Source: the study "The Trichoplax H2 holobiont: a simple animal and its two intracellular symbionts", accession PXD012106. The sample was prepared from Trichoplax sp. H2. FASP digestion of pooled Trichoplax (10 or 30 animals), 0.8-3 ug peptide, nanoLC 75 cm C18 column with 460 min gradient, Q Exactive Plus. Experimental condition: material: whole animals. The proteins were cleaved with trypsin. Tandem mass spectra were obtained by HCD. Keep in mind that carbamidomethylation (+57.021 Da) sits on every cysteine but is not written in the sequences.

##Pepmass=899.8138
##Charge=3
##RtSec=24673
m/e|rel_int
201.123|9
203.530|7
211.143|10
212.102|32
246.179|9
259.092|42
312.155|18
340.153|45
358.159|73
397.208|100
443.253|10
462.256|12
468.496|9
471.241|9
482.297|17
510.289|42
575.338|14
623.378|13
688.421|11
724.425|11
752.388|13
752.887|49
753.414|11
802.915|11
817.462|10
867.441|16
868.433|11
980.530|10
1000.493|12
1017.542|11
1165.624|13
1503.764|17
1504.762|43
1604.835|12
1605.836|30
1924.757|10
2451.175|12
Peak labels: 246.179 [y2]; 462.256 [y4]; 575.338 [y5]; 688.421 [y6]; 817.462 [y7]; 1017.542 [y9]; 1503.764 [y13]; 752.388 [y13²⁺]; 1604.835 [y14]; 802.915 [y14²⁺]; 259.092 [b2]; 358.159 [b3]; 471.241 [b4]; 867.441 [b8]; 980.530 [b9]; 340.153 [b3-H2O]; 211.143 [internal IP]; 212.102 [internal PN]; 397.208 [internal PLAD]; 510.289 [internal PLADI]; 623.378 [internal PLADII]
Best candidate: EEVIPLADIITPNQFEAEILTDVK (confidence 99%)
Calculated monoisotopic mass: 2696.4160 Da
Share of listed intensity explained: 65%
Backbone bonds with an ion: 13 of 23
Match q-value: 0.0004
Neutral mass: 2696.420 Da